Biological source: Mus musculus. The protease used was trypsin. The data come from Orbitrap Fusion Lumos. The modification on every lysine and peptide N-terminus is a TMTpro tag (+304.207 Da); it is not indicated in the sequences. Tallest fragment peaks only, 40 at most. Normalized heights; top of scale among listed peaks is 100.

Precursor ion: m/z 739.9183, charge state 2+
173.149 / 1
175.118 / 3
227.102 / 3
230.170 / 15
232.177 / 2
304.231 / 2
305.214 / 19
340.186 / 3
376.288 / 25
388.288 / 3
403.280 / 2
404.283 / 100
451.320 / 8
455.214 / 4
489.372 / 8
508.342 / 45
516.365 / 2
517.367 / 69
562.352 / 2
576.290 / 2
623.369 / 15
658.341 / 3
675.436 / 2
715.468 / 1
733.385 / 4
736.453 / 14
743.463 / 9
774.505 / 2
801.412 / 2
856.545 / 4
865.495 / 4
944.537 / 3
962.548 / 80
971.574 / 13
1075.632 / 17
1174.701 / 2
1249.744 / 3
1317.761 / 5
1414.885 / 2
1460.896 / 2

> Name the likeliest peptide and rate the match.
VSAIVEQSWR - secure, 99%

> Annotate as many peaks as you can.
b_1: 404.283
a_1: 376.288
cleaved tag: 305.214
y_1: 175.118
b_4: 675.436
y_4: 576.290
b_3: 562.352
b_5: 774.505